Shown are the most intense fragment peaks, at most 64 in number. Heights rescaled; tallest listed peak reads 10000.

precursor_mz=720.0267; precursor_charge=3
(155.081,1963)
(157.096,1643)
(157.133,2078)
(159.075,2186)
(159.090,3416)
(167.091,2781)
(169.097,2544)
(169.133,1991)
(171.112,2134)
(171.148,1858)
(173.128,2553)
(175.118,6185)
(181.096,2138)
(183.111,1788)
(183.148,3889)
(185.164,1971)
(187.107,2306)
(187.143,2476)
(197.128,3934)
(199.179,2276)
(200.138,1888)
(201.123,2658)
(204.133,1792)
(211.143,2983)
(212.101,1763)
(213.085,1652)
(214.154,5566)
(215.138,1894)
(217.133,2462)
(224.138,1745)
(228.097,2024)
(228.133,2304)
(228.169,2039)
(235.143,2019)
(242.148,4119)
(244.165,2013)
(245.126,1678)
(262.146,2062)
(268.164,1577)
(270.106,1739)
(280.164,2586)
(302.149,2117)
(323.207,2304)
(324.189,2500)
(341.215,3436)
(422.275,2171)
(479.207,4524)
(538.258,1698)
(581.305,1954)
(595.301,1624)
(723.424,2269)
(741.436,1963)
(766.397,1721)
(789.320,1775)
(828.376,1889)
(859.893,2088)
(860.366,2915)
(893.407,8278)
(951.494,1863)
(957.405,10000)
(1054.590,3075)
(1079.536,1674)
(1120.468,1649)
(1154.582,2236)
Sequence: QIVVPFGPLSYPAGDM[Oxidation]AHDK (0.90)
Modified residues: oxidation on M16
Calculated monoisotopic mass: 2157.0565 Da
Bonds covered: 8 of 19
Observed mass: 2157.058 Da
Order taken from the database: Q1-I2, P5-G7, P8-S10, G14-K20
Annotated peaks: 957.405 (y9); 893.407 (y9-CH4SO); 214.154 (a2); 479.207 (y9²⁺); 242.148 (b2); 341.215 (b3); 860.366 (y8); 324.189 (b3-NH3); 323.207 (b3-H2O); 723.424 (b7-H2O); 422.275 (b4-H2O); 302.149 (PFG internal); 859.893 (y16²⁺); 741.436 (b7); 789.320 (y7); 224.138 (b2-H2O); 1079.536 (precursor²⁺); 1120.468 (y10); 268.164 (GPL internal)

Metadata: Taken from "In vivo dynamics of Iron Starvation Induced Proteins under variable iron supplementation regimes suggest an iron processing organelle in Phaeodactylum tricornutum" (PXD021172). The sample was taken from Phaeodactylum tricornutum. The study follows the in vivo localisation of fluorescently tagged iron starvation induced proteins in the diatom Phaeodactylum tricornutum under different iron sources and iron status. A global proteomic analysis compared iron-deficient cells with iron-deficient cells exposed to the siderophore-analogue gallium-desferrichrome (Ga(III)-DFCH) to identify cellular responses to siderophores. Recorded for this sample: material: cells. Proteolysis was carried out with trypsin. The measurements were made on Q Exactive Plus.